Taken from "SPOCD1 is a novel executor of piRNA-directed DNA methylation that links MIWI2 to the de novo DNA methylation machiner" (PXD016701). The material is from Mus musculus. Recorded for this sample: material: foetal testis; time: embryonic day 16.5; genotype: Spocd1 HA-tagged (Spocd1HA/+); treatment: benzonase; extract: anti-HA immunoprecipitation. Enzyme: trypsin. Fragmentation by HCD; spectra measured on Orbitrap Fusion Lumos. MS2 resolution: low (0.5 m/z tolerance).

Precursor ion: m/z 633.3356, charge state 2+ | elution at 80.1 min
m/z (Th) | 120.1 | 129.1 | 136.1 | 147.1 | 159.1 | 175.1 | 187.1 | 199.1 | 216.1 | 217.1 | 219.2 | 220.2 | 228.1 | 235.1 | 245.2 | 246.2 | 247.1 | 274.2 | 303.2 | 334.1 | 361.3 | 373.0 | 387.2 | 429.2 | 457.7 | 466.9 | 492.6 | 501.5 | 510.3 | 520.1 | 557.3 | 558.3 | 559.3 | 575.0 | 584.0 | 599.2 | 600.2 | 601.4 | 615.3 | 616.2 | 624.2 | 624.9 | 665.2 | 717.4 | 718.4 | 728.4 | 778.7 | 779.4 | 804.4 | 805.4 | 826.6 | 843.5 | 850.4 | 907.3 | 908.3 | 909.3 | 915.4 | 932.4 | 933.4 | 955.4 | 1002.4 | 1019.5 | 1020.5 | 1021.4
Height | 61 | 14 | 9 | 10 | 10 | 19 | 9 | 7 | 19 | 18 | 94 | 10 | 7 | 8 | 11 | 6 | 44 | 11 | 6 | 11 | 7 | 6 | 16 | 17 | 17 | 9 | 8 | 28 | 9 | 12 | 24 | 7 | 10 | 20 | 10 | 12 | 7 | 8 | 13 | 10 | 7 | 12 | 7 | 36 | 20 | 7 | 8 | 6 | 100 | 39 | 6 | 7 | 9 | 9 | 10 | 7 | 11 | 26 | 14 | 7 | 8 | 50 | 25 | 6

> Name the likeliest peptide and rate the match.
  VFSQSC(+57.02)GLLVR (prob. 99%)

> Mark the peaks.
175.1 is y1 | 274.2 is y2 | 387.2 is y3 | 557.3 is y5 | 717.4 is y6 | 804.4 is y7 | 932.4 is y8 | 466.9 is y8++ | 1019.5 is y9 | 510.3 is y9++ | 584.0 is y10++ | 247.1 is b2 | 334.1 is b3 | 915.4 is y8-NH3 | 1002.4 is y9-NH3 | 219.2 is a2 | 624.2 is precursor-H2O++ | 120.1 is imm. F | 558.3 is y5 13C | 718.4 is y6 13C | 805.4 is y7 13C | 933.4 is y8 13C | 1020.5 is y9 13C

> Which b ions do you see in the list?
b2 and b3.

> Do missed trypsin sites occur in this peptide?
Missed sites: 0.

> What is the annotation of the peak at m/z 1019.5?
It is y9 at m/z 1019.5: the last 9 residues (SQSCGLLVR), charge 1+.